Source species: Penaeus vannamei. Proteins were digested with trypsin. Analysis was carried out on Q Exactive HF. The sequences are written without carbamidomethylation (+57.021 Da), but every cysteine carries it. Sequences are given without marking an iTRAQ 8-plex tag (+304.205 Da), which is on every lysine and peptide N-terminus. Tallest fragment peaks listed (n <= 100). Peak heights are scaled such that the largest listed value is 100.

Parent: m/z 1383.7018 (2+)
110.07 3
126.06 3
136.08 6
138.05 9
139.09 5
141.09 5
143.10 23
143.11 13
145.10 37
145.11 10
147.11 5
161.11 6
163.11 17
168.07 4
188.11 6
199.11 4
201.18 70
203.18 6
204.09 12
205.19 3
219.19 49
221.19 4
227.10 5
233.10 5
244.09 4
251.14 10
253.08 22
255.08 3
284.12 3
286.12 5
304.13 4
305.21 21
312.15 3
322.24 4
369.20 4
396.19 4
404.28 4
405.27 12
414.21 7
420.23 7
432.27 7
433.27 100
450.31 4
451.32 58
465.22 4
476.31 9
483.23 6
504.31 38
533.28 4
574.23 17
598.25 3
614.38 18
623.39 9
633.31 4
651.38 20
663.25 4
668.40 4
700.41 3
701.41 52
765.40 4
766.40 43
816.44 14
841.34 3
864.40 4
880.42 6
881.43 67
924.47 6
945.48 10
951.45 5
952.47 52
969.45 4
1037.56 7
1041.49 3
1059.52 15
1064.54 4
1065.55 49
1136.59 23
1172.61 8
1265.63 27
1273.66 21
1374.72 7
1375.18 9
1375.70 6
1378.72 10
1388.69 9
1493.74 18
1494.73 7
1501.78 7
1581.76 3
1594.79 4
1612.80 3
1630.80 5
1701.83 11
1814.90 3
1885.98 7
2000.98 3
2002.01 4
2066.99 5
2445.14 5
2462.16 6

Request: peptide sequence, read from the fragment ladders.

The precursor appears at m/z 1383.7018 with charge 2+; its neutral mass is 2765.389 Da.

y series, C-terminal end first, starting from the mass of water plus a proton (19.018):
y1 451.32: +432.30 = K(+304.21)
y2 614.38: +163.06 = Y
y3 701.41: +87.03 = S
y4 816.44: +115.03 = D
y5 945.48: +129.04 = E
y6 1059.52: +114.04 = N
y7 1172.61: +113.09 = L/I
y8 1273.66: +101.05 = T
y9 1388.69: +115.03 = D
y10 1501.78: +113.09 = L/I
y 1885.98: +384.20 = an unread stretch
Remaining mass between the last y ion and MH+: 880.42 = an unread stretch

b series, read from the N-terminus, starting from a proton (1.007):
b1 433.27: +432.26 = Q with the terminal +304.21
b2 504.31: +71.04 = A
b3 651.38: +147.07 = F
b4 766.40: +115.02 = D
b5 881.43: +115.03 = D
b6 952.47: +71.04 = A
b7 1065.55: +113.08 = L/I
b8 1136.59: +71.04 = A
b9 1265.63: +129.04 = E
b10 1378.72: +113.09 = L/I
b11 1493.74: +115.02 = D
b12 1594.79: +101.05 = T

The assignment is QAFDDAIAELDTLNEDSYK, and calculation gives its mass as 2765.386 Da. The steps do not tell L from I, so the letters chosen there are not shown by the ladders.

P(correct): 0.99
Interpreted peaks: y1 = 451.32, y2 = 614.38, y3 = 701.41, y4 = 816.44, y5 = 945.48, y6 = 1059.52, y7 = 1172.61, y8 = 1273.66, y9 = 1388.69, y10 = 1501.78, y11 = 1630.80, y12 = 1701.83, y14 = 1885.98, y15 = 2000.98, b1 = 433.27, b2 = 504.31, b3 = 651.38, b4 = 766.40, b5 = 881.43, b6 = 952.47, b7 = 1065.55, b8 = 1136.59, b9 = 1265.63, b10 = 1378.72, b11 = 1493.74, b12 = 1594.79, y11-H2O = 1612.80, b5-NH3 = 864.40, a1 = 405.27, a2 = 476.31, a3 = 623.39, a6 = 924.47, precursor-NH3^2 = 1375.18, int. NE = 244.09, immonium Y = 136.08, whole tag = 305.21